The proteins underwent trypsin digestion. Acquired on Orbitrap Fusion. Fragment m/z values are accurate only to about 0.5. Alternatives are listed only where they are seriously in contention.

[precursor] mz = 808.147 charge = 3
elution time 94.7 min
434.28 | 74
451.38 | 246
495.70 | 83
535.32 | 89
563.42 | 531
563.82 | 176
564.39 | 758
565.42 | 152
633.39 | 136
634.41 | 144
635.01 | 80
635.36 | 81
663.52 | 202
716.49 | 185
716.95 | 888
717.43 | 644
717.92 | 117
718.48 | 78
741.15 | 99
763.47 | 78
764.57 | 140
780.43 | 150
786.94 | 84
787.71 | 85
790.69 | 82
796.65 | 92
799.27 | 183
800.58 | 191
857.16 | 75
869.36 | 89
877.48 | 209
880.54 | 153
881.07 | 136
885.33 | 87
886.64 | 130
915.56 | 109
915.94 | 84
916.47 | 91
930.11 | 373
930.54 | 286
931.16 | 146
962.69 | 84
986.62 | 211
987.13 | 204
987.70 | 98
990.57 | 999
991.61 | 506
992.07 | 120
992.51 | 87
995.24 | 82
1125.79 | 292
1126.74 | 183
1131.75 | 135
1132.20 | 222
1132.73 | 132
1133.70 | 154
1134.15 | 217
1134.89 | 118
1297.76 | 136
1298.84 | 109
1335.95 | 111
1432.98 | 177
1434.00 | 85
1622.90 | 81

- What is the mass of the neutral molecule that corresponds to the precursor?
  First m/z − 1.00728, then × 3: 2421.419 Da.

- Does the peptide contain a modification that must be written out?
  Yes. To be listed: a TMTpro tag on the N-terminus and a TMTpro tag on K16.

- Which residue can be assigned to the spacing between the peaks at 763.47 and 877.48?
  Peak-to-peak difference 114.01; matches asparagine (N), residue mass 114.04.

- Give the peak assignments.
  y1 +K(tmtpro) at 451.38 | y2 +L at 564.39 | y3 +V at 663.52 | y4 +H at 800.58 | y5 +D at 915.56 | y7 +PL at 1125.79 | y7++ at 563.42 | y9 +PL at 1335.95 | y10 +P at 1432.98 | y10++ at 716.95 | y15++ at 995.24 | b1 +(tmtpro)-E at 434.28 | b2 +T at 535.32 | b3 +V at 634.41 | b4 +E at 763.47 | b5 +N at 877.48 | b6 +L at 990.57 | b9 +PPL at 1297.76 | b12 +PLD at 1622.90 | b13++ +H at 880.54 | b14++ +V at 930.11 | y11-H2O++ at 764.57 | y2 iso1 at 565.42 | b6 iso1 at 991.61 | y7 iso1 at 1126.74 | b9 iso1 at 1298.84 | y10 iso1 at 1434.00

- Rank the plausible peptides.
  1) (tmtpro)-ETVENLPPLPLDHVLK(tmtpro), confident